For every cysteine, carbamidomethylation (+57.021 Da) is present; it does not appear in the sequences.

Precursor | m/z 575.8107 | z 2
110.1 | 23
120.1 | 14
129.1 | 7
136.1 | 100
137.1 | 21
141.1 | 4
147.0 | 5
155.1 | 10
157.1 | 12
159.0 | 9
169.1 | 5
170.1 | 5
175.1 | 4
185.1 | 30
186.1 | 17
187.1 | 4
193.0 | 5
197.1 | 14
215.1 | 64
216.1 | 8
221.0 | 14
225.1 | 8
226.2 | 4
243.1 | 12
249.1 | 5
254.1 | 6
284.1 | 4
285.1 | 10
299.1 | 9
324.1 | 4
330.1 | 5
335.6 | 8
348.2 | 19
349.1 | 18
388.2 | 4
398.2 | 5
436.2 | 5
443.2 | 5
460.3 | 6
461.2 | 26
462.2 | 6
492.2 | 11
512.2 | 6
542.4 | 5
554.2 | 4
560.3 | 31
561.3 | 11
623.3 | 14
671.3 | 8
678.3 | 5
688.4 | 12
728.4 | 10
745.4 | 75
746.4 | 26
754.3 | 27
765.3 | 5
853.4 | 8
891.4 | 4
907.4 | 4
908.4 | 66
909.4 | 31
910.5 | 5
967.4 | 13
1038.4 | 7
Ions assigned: 136.1 (imm. Y) | 745.4 (y6) | 908.4 (y7) | 215.1 (a2) | 560.3 (y4) | 909.4 (y7 isotope) | 185.1 (y1) | 461.2 (y3) | 746.4 (y6 isotope) | 348.2 (y2) | 243.1 (b2) | 688.4 (y5) | 561.3 (y4 isotope) | 728.4 (y6-NH3) | 225.1 (b2-H2O) | 671.3 (y5-NH3) | 462.2 (y3 isotope) | 330.1 (y2-H2O) | 542.4 (y4-H2O) | 443.2 (y3-H2O) | 891.4 (y7-NH3) | 388.2 (b3-H2O)
Leading candidate: ELYGQVLYR[+10.0083]
ID confidence: secure
Not ruled out: none close
PTMs: a heavy SILAC label on R9; Molecular formula: C47[13C]6H81N9[15N]4O15; Theoretical neutral mass: 1149.6058 Da; Backbone bonds with an ion: 7 of 8; Protein's organism: Homo sapiens; Precursor neutral mass: 1149.607 Da; Order taken from the database: E1-L2

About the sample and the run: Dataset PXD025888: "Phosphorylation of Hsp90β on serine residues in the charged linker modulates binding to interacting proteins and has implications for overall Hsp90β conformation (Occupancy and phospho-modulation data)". The sample is from Homo sapiens. Instrument of acquisition: Orbitrap Fusion. The fragment scans are low resolution (about ±0.5 m/z).